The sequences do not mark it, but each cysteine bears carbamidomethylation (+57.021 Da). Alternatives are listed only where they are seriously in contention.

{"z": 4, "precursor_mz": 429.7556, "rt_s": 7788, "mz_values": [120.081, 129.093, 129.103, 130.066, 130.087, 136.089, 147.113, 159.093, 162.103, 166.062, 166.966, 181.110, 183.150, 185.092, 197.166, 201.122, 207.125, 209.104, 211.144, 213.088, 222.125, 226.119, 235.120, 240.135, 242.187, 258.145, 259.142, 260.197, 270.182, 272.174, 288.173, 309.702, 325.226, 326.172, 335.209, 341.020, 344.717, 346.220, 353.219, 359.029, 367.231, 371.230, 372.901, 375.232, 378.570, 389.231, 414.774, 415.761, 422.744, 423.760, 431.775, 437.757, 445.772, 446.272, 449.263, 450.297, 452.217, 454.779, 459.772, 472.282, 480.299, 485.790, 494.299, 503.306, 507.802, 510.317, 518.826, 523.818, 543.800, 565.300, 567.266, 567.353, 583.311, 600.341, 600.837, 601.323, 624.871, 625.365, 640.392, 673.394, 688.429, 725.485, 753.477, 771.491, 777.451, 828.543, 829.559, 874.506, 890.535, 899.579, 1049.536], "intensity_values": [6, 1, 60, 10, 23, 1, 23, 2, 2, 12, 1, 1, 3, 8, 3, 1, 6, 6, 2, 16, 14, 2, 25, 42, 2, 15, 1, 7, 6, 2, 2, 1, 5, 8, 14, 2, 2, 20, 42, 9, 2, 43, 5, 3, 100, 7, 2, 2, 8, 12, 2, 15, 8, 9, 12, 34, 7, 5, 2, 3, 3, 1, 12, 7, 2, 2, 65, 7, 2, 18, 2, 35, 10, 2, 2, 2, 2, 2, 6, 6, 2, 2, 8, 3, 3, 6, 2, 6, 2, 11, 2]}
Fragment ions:
378.57  y(9)³⁺
518.83  y(8)²⁺
129.10  y(1)-H2O
371.23  b(3)
240.14  b(2)-H2O
353.22  b(3)-H2O
567.35  y(9)²⁺
450.30  y(7)²⁺
235.12  internal PH
130.09  y(1)-NH3
147.11  y(1)
346.22  y(8)³⁺
565.30  b(5)-H2O
213.09  internal PD
258.15  b(2)
449.26  y(11)³⁺
899.58  y(7)
583.31  b(5)
446.27  y(3)
326.17  internal IPD
185.09  internal PD-CO
260.20  y(2)
209.10  internal HA
207.13  internal PH-CO
673.39  y(11)²⁺
828.54  y(6)
183.15  internal IP-CO
414.77  y(6)²⁺
159.09  immonium W
510.32  y(8)-NH3²⁺
242.19  y(2)-H2O
688.43  internal PHALRL
211.14  internal IP
624.87  y(10)²⁺
181.11  internal HA-CO
Putative peptide: EKIPDPHALRLWLK
Posterior probability: 0.99
Other contenders: none
Elemental formula: C81H130N22O19
Bonds covered: 10 of 13
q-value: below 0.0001
Protein match: Oxaloacetate tautomerase FAHD1, mitochondrial (Fahd1, Q8R0F8)
Protein positions: 135-148
Observed mass: 1714.993 Da

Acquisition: The sample was taken from Mus musculus. The sample: material: primary hepatocytes; genotype: liver-specific Cluh knockout. Enzymatic digestion was performed using trypsin. MS/MS on Q Exactive, fragmentation by HCD.